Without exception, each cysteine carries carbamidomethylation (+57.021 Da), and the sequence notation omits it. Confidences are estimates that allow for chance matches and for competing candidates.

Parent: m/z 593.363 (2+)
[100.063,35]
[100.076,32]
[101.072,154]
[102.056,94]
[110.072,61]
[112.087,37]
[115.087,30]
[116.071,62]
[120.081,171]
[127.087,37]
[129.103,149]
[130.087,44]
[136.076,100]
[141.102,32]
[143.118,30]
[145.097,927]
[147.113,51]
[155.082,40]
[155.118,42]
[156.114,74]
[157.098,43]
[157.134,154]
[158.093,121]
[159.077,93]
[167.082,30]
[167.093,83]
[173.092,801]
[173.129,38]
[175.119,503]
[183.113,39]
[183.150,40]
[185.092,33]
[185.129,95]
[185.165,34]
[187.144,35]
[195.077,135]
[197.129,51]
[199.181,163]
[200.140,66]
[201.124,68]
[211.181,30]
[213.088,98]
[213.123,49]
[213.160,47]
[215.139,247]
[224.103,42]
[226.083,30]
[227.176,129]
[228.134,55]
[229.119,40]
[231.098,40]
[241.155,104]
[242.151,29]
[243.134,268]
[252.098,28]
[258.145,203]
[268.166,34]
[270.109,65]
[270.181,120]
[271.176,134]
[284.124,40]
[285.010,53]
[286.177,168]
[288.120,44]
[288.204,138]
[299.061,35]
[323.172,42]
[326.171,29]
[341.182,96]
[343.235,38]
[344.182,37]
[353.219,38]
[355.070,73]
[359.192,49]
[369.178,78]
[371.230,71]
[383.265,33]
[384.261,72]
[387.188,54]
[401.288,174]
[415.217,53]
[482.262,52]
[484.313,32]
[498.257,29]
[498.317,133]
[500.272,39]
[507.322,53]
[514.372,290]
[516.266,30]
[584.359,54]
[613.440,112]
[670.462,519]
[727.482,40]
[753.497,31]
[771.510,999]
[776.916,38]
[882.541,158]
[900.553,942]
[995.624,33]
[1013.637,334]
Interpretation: TAIETGVLLLR
Reliability: 99%
Intensity explained: 77%; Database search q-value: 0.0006; Source protein: T-complex protein 1 subunit gamma (bma-cct-3, A0A0K0IYP4); Location: 512-522
Ions assigned: 175.12 y1+, 288.20 y2+, 401.29 y3+, 514.37 y4+, 613.44 y5+, 670.46 y6+, 771.51 y7+, 900.55 y8+, 1013.64 y9+, 507.32 y9++, 173.09 b2+, 286.18 b3+, 415.22 b4+, 516.27 b5+, 158.09 y1-NH3+, 271.18 y2-NH3+, 384.26 y3-NH3+, 753.50 y7-H2O+, 882.54 y8-H2O+, 995.62 y9-H2O+, 498.32 y9-H2O++, 155.08 b2-H2O+, 268.17 b3-H2O+, 498.26 b5-H2O+, 145.10 a2+, 584.36 parent-H2O++, 129.10 int. GV-CO, 157.10 int. GV, 157.13 int. AI-CO, 159.08 int. TG, 185.13 int. AI, 185.17 int. VL-CO, 199.18 int. LL-CO, 213.09 int. ET-H2O, 213.16 int. VL, 215.14 int. IE-CO, 227.18 int. LL, 231.10 int. ET, 243.13 int. IE, 258.15 int. TGV, 270.11 int. ETG-H2O, 270.18 int. GVL, 288.12 int. ETG, 326.17 int. IET-H2O, 344.18 int. IET, 371.23 int. TGVL, 383.27 int. GVLL, 387.19 int. ETGV, 102.06 immonium E, 112.09 immonium R-NH3

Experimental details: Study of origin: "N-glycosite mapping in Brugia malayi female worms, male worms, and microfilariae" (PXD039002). In terms of species, the sample is from Brugia malayi. Conditions of this sample: material: microfilariae; time: microfilariae; treatment: PNGase F deglycosylation in 18O water; extract: total tryptic peptides (no enrichment). The protein sample was treated with trypsin for digestion. Acquired on Q Exactive with HCD.